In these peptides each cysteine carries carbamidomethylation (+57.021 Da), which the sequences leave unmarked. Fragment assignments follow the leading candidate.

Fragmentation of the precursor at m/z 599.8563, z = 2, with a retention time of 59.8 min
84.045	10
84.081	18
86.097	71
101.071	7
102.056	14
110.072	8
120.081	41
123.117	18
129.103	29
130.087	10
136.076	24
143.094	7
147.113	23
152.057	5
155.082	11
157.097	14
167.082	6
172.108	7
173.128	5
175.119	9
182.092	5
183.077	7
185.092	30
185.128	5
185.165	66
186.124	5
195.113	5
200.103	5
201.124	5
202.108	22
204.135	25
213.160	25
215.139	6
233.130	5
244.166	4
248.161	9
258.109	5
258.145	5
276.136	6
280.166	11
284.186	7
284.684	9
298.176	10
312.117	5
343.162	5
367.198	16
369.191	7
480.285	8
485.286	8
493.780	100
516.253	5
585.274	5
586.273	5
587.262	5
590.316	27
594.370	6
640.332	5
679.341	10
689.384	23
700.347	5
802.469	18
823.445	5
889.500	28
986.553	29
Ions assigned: 84.045 E-H2O immonium, 84.081 K-NH3 immonium, 86.097 L/I immonium, 102.056 E immonium, 129.103 y1-H2O, 130.087 y1-NH3, 147.113 y1, 157.097 int(PS-CO), 167.082 int(PS-H2O), 173.128 int(SI-CO), 185.092 int(PS), 185.165 a2, 201.124 int(SI), 213.160 b2, 248.161 y2, 280.166 int(LPS-H2O), 298.176 int(LPS), 343.162 int(VNE), 493.780 y9++, 590.316 y5, 640.332 int(PSIVNE), 689.384 y6, 802.469 y7, 889.500 y8, 986.553 y9
Likeliest peptide: VLPSIVNEVTK
Posterior probability: 99%
Other candidates: none in contention
Theoretical neutral mass: 1197.6969 Da
Share of listed intensity explained: 62%
Bond coverage: 7 of 10
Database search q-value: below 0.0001
Organism: Ectocarpus siliculosus
Residues whose order the peaks leave open: V1-L2, N7-V9

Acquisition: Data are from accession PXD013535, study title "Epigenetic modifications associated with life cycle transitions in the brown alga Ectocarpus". The sample derives from Ectocarpus siliculosus. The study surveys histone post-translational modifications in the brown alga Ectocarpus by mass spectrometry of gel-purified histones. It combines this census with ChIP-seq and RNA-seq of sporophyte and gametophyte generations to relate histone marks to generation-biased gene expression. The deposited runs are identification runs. Conditions of this sample: strain: Ec32; material: histones from isolated nuclei; extract: acid-extracted histones, SDS-PAGE gel band, protease digest. Proteolysis: trypsin. Tandem mass spectra were obtained on Q Exactive HF-X by means of HCD fragmentation.